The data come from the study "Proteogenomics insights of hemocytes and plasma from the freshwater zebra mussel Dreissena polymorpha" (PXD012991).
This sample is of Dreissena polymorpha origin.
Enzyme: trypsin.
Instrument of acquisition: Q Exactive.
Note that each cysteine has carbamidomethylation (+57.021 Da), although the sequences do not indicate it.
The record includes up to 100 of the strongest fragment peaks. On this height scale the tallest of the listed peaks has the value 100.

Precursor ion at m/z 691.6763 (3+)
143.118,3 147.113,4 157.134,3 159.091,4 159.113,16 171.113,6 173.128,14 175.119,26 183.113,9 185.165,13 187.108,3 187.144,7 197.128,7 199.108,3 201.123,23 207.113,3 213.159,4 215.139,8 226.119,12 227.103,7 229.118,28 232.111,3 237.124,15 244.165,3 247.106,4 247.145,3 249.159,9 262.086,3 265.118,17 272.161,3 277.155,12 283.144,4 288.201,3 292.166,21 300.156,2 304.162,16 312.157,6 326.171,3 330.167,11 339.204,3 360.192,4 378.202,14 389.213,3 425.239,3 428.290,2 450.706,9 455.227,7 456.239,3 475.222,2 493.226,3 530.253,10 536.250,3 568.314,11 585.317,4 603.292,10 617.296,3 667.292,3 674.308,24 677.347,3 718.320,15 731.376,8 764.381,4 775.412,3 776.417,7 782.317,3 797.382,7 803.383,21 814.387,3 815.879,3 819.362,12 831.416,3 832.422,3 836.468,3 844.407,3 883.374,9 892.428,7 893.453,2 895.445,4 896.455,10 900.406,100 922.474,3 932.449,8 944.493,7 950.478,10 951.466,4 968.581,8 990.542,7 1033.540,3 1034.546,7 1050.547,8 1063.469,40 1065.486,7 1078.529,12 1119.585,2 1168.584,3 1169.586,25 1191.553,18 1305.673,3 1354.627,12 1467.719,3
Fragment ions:
175.119: y1
201.123: a2
229.118: b2
304.162: y2
312.157: int DIT-H2O
330.167: int DIT
360.192: int ITY-H2O
378.202: int ITY
425.239: b4-H2O
450.706: y8²⁺
455.227: int YKY
493.226: int DITY
530.253: y4
568.314: int YLYK
617.296: y5
674.308: y6
883.374: y8-NH3
900.406: y8
1063.469: y9
1191.553: y10
1354.627: y11
1467.719: y12
Top candidate: LDITYLYKYPEGSPEER
Posterior probability: 95%
Elemental formula: C95H141N21O31 | Error: -1.5 ppm | Matched intensity: 43% | Protein's organism: Dreissena polymorpha
Further peaks fit a co-eluting peptide: LKSLAEQWETLVDKSAEK, 3+, precursor 692.37. Ions: y1 147.113, y6 677.347, y7 776.417, y9 990.542, y10 1119.585, y11 1305.673